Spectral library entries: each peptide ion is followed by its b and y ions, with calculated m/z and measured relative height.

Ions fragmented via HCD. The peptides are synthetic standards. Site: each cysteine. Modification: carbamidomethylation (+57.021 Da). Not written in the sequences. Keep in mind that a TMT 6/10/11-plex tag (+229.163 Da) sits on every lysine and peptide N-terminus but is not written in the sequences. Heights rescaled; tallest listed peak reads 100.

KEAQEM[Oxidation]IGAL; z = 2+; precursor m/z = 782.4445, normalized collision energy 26
* m/z 132.102 I 2 y1
* m/z 203.139 I 3 y2
* m/z 260.160 I 2 y3
* m/z 373.245 I 5 y4
* m/z 520.280 I 2 y5
* m/z 522.808 I 28 b5++
* m/z 587.428 I 4 b1
* m/z 596.326 I 85 b6++
* m/z 652.868 I 78 b7++
* m/z 681.379 I 77 b8++
* m/z 716.897 I 100 b9++
* m/z 787.508 I 4 b3
* m/z 915.566 I 4 b4
* m/z 1044.609 I 7 b5
* m/z 1191.644 I 4 b6

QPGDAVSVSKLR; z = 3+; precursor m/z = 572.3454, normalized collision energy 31
* m/z 175.119 I 13 y1
* m/z 358.229 I 43 b1
* m/z 366.750 I 1 y4++
* m/z 416.284 I 3 y5++
* m/z 459.800 I 4 y6++
* m/z 509.335 I 2 y7++
* m/z 544.853 I 64 y8++
* m/z 602.367 I 2 y9++
* m/z 627.330 I 34 b4
* m/z 630.877 I 2 y10++
* m/z 679.404 I 100 y11++
* m/z 698.367 I 16 b5
* m/z 714.417 I 9 b10++
* m/z 732.493 I 4 y4
* m/z 770.959 I 16 b11++
* m/z 797.435 I 5 b6
* m/z 831.561 I 2 y5
* m/z 884.468 I 4 b7
* m/z 918.593 I 8 y6
* m/z 1017.662 I 1 y7
* m/z 1357.800 I 4 y11

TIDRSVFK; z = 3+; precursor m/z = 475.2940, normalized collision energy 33
* m/z 262.176 I 8 y2++
* m/z 331.218 I 7 b1
* m/z 358.219 I 46 b4++
* m/z 376.276 I 67 y1
* m/z 401.735 I 10 b5++
* m/z 433.276 I 100 y5++
* m/z 444.302 I 17 b2
* m/z 451.269 I 7 b6++
* m/z 490.790 I 2 y6++
* m/z 523.344 I 99 y2
* m/z 524.803 I 10 b7++
* m/z 547.332 I 13 y7++
* m/z 559.329 I 63 b3
* m/z 622.413 I 21 y3
* m/z 709.445 I 30 y4

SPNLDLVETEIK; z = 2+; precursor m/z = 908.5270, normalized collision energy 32
* m/z 317.202 I 100 b1
* m/z 376.276 I 71 y1
* m/z 489.360 I 46 y2
* m/z 528.298 I 17 b3
* m/z 618.402 I 17 y3
* m/z 641.382 I 17 b4
* m/z 719.450 I 40 y4
* m/z 750.430 I 11 y11++
* m/z 756.409 I 89 b5
* m/z 848.493 I 46 y5
* m/z 869.493 I 29 b6
* m/z 947.561 I 29 y6
* m/z 968.561 I 29 b7
* m/z 1060.645 I 46 y7
* m/z 1097.604 I 20 b8
* m/z 1175.672 I 20 y8
* m/z 1198.652 I 9 b9
* m/z 1288.756 I 6 y9
* m/z 1327.694 I 17 b10
* m/z 1440.778 I 11 b11
* m/z 1499.852 I 31 y11

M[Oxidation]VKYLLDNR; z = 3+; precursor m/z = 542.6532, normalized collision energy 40
* m/z 175.119 I 17 y1
* m/z 289.162 I 100 y2
* m/z 377.206 I 2 b1
* m/z 404.189 I 2 y3
* m/z 417.270 I 3 b3++
* m/z 498.801 I 3 b4++
* m/z 517.273 I 3 y4
* m/z 555.343 I 3 b5++
* m/z 575.843 I 3 y7++
* m/z 625.377 I 6 y8++
* m/z 630.357 I 4 y5
* m/z 669.399 I 2 b7++
* m/z 793.420 I 4 y6

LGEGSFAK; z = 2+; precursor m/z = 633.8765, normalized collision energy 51
* m/z 343.254 I 98 b1
* m/z 376.276 I 100 y1
* m/z 400.276 I 68 b2
* m/z 447.313 I 39 y2
* m/z 529.318 I 76 b3
* m/z 586.340 I 56 b4
* m/z 594.381 I 15 y3
* m/z 673.372 I 38 b5
* m/z 681.413 I 13 y4
* m/z 738.435 I 15 y5
* m/z 820.440 I 9 b6
* m/z 924.499 I 7 y7

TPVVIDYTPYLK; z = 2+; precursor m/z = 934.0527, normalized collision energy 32
* m/z 331.218 I 100 b1
* m/z 376.276 I 42 y1
* m/z 428.271 I 1 b2
* m/z 489.360 I 16 y2
* m/z 527.339 I 26 b3
* m/z 626.407 I 37 b4
* m/z 652.423 I 4 y3
* m/z 739.492 I 19 b5
* m/z 749.476 I 91 y4
* m/z 768.947 I 5 y11++
* m/z 850.524 I 22 y5
* m/z 854.518 I 40 b6
* m/z 1013.587 I 37 y6
* m/z 1017.582 I 12 b7
* m/z 1118.630 I 23 b8
* m/z 1128.614 I 25 y7
* m/z 1241.698 I 23 y8
* m/z 1340.766 I 11 y9
* m/z 1378.746 I 4 b10
* m/z 1439.835 I 2 y10
* m/z 1491.830 I 4 b11
* m/z 1536.887 I 35 y11

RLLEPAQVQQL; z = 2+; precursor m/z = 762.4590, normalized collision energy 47
* m/z 132.102 I 36 y1
* m/z 260.160 I 6 y2
* m/z 386.271 I 66 b1
* m/z 419.771 I 100 b5++
* m/z 455.290 I 51 b6++
* m/z 499.355 I 18 b2
* m/z 519.319 I 60 b7++
* m/z 568.853 I 4 b8++
* m/z 612.439 I 18 b3
* m/z 741.482 I 58 b4
* m/z 838.535 I 9 b5
* m/z 909.572 I 39 b6
* m/z 1037.630 I 22 b7
* m/z 1136.699 I 3 b8
* m/z 1264.757 I 1 b9

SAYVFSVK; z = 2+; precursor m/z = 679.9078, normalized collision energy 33
* m/z 317.202 I 30 b1
* m/z 376.276 I 100 y1
* m/z 388.239 I 39 b2
* m/z 475.344 I 67 y2
* m/z 551.303 I 42 b3
* m/z 562.376 I 32 y3
* m/z 650.371 I 56 b4
* m/z 709.445 I 58 y4
* m/z 797.440 I 23 b5
* m/z 808.513 I 25 y5
* m/z 971.576 I 23 y6
* m/z 983.540 I 9 b7
* m/z 1042.613 I 15 y7

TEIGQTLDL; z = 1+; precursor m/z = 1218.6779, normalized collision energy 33
* m/z 247.129 I 2 y2
* m/z 331.218 I 21 b1
* m/z 460.260 I 100 b2
* m/z 461.261 I 1 y4
* m/z 573.345 I 58 b3
* m/z 630.366 I 36 b4
* m/z 758.425 I 59 b5
* m/z 759.425 I 1 y7
* m/z 859.472 I 46 b6
* m/z 972.556 I 19 b7
* m/z 1087.583 I 59 b8

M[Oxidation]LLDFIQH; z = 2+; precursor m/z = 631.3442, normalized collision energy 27
* m/z 156.077 I 100 y1
* m/z 284.135 I 22 y2
* m/z 377.206 I 3 b1
* m/z 397.219 I 4 y3
* m/z 490.290 I 5 b2
* m/z 544.288 I 12 y4
* m/z 603.374 I 5 b3
* m/z 659.315 I 2 y5
* m/z 718.401 I 24 b4
* m/z 865.469 I 28 b5
* m/z 885.483 I 1 y7
* m/z 978.553 I 33 b6
* m/z 1106.612 I 39 b7